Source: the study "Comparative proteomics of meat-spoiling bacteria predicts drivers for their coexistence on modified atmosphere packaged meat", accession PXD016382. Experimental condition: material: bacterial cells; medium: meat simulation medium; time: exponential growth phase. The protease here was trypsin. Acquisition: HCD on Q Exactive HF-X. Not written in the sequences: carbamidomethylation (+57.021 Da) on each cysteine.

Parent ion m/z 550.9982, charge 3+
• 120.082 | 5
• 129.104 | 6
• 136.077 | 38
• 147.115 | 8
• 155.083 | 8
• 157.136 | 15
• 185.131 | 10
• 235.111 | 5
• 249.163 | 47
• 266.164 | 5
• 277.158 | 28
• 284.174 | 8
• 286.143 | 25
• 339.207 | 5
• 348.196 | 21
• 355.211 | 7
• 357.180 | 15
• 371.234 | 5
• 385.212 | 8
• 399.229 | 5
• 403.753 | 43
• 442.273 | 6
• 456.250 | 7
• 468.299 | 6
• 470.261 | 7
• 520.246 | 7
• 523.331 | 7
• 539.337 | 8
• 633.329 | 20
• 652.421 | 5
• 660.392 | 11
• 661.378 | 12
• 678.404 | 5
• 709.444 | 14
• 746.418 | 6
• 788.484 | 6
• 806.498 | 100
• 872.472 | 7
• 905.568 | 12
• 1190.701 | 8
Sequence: IYAIGDIVPGLALAHK (confident, 99%)
Mods: none
Molecular formula: C78H127N19O20
Calculated mass: 1649.9505 Da
Precursor mass error: +13.5 ppm
Explained intensity: 87%
Bond coverage: 13 of 15
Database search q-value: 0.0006
Cleavage: one end was not made by the enzyme
Order not fixed by the main ion series: I1-Y2, G5-D6
Labelled peaks: 147.115 = y1; 284.174 = y2; 355.211 = y3; 468.299 = y4; 539.337 = y5; 652.421 = y6; 709.444 = y7; 806.498 = y8; 403.753 = y8(2+); 905.568 = y9; 1190.701 = y12; 277.158 = b2; 348.196 = b3; 633.329 = b6; 746.418 = b7; 129.104 = y1-H2O; 266.164 = y2-H2O; 249.163 = a2; 155.083 = int. PG; 157.136 = int. AI-CO; 185.131 = int. AI; 235.111 = int. YA; 286.143 = int. IGD; 339.207 = int. PGLA; 357.180 = int. AIGD; 385.212 = int. GDIV; 399.229 = int. IGDI; 523.331 = int. PGLALA; 136.077 = Imm-Y